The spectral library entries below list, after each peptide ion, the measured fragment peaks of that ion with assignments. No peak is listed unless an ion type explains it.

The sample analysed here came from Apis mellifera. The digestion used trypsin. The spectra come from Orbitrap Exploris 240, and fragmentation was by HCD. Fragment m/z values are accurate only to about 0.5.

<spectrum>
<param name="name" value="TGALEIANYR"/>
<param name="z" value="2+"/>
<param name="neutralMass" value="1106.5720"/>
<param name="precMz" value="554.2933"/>
<MZ>131.1 136.1 157.2 159.2 175.2 212.1 230.2 315.3 321.2 325.3 338.4 343.2 435.3 452.3 523.5 636.4 765.5</MZ>
<I>25.1 31.1 21.2 97.5 26.1 12.6 100.0 18.2 16.8 12.3 12.1 17.0 11.7 12.9 15.1 44.8 41.2</I>
<ann>"a2+" "immonium Y" "y1-H2O+" "b2+" "y1+" "b3-H2O+" "b3+" "a4+" "y2-NH3+" "b4-H2O+" "y2+" "b4+" "y3-NH3+" "y3+" "y4+" "y5+" "y6+"</ann>
</spectrum>
Reliability: very high

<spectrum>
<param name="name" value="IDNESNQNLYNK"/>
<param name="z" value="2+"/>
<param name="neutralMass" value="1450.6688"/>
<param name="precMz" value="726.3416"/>
<MZ>129.2 136.2 147.1 201.2 229.2 243.2 244.2 261.2 343.2 424.3 425.3 444.2 537.4 538.3 651.4 652.3 762.5 893.6 894.6 963.5 980.6 981.6</MZ>
<I>70.5 23.2 41.4 47.7 69.1 33.6 95.1 100.0 37.0 80.5 25.3 22.6 44.6 21.3 33.5 16.1 17.3 25.3 18.0 15.0 49.9 30.5</I>
<ann>"y1-H2O+" "immonium Y" "y1+" "a2+" "b2+" "y2-H2O+" "y2-NH3+" "y2+" "b3+" "y3+" "y3+ 13C" "a4+" "y4+" "y4+ 13C" "y5+" "y5+ 13C" "y6-NH3+" "y7+" "y7+ 13C" "y8-NH3+" "y8+" "y8+ 13C"</ann>
</spectrum>
Reliability: very high

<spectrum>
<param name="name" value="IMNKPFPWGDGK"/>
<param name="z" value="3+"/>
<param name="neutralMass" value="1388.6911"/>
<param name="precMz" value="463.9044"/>
<MZ>120.2 129.2 147.2 159.1 187.2 204.2 217.2 245.2 319.2 342.2 358.2 376.2 470.3 562.3 659.4 660.3 806.4 903.5 904.5</MZ>
<I>35.6 100.0 17.1 15.3 16.7 41.3 60.4 20.0 12.3 11.2 13.0 28.8 14.6 22.5 70.0 29.6 12.3 32.3 16.3</I>
<ann>"immonium F" "y1-H2O+" "y1+" "immonium W" "y2-NH3+" "y2+" "a2+" "b2+" "y3+" "b3-NH3+" "y4-H2O+" "y4+" "b4-NH3+" "y5+" "y6+" "y6+ 13C" "y7+" "y8+" "y8+ 13C"</ann>
</spectrum>
Reliability: very high

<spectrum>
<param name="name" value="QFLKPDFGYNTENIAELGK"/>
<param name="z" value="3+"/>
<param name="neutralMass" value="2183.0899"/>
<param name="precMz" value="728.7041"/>
<MZ>147.2 186.2 204.3 248.2 276.2 299.3 317.3 371.3 389.3 428.4 446.4 499.4 517.4 630.4 711.5 744.5 745.5 873.5 874.6 916.6 974.6 975.5 1088.7</MZ>
<I>28.0 33.8 100.0 46.4 31.9 19.5 88.3 41.6 30.3 45.7 49.4 22.7 97.1 26.8 17.2 50.4 23.4 30.6 22.0 24.2 26.7 17.0 17.9</I>
<ann>"y1+" "y2-H2O+" "y2+" "a2+" "b2+" "y3-H2O+" "y3+" "b3-H2O+" "b3+" "y4-H2O+" "y4+" "b4-H2O+ or y5-H2O+" "y5+ or b4+" "y6+" "b6-H2O+" "y7+" "y7+ 13C" "y8+" "y8+ 13C" "b8-NH3+" "y9+" "y9+ 13C" "y10+"</ann>
</spectrum>
Reliability: very high

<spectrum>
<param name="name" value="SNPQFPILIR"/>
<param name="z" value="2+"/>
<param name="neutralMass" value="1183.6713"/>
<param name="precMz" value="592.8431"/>
<MZ>120.2 157.1 175.2 185.2 202.1 288.3 306.2 401.3 492.3 611.5 612.4 758.5 759.5 886.6 983.6 984.7</MZ>
<I>74.5 26.1 27.6 29.5 17.9 12.6 15.1 13.6 11.5 100.0 34.2 79.5 36.0 23.5 28.4 14.7</I>
<ann>"immonium F" "y1-H2O+" "y1+" "b2-NH3+" "b2+" "y2+" "y5++" "y3+" "y8++" "y5+" "y5+ 13C" "y6+" "y6+ 13C" "y7+" "y8+" "y8+ 13C"</ann>
</spectrum>
Reliability: very high